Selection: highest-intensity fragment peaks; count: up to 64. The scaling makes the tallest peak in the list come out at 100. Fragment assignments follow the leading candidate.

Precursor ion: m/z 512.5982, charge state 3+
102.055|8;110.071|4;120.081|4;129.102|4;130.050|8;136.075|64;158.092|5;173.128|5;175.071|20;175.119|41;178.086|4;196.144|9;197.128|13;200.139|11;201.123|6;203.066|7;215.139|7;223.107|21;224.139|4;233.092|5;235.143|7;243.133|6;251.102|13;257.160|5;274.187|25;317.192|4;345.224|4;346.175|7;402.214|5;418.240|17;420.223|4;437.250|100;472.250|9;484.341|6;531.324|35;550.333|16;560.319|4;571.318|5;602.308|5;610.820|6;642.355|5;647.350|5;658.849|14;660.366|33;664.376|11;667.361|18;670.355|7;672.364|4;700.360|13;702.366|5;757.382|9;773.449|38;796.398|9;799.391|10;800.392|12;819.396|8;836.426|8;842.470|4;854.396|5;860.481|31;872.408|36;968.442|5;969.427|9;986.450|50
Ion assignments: 175.12 y1+ +R | 274.19 y2+ +V | 437.25 y3+ +Y | 550.33 y4+ +I | 664.38 y5+ +N | 836.43 y7+ +GD | 610.82 y10++ +RVE | 667.36 y11++ +L | 203.07 b2+ +N[+0.9840]S | 472.25 b4+ +LR | 571.32 b5+ +V | 700.36 b6+ +E | 757.38 b7+ +G | 872.41 b8+ +D | 986.45 b9+ +N | 158.09 y1-NH3+ | 257.16 y2-NH3+ | 420.22 y3-NH3+ | 647.35 y5-NH3+ | 819.40 y7-NH3+ | 602.31 y10-NH3++ | 658.85 y11-NH3++ | 702.37 y12-NH3++ | 854.40 b8-H2O+ | 968.44 b9-H2O+ | 969.43 b9-NH3+ | 175.07 a2+ | 672.36 a6+ | 173.13 internal SL-CO | 201.12 internal SL | 102.06 E immonium | 136.08 Y immonium
Best hit: N[+0.9840]SLRVEGDNIYVR [98%]
Elemental formula: C65H106N20O23 | Theoretical neutral mass: 1534.7740 Da | Mass error: -0.8 ppm | Share of listed intensity explained: 60% | Protein's organism: Homo sapiens | Order not fixed by the main ion series: N1-S2

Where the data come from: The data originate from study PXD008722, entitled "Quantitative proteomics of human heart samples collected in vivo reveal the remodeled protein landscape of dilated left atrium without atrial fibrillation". The biological source of the sample is Homo sapiens. The digest was prepared with trypsin. Data were collected with HCD fragmentation on Q Exactive.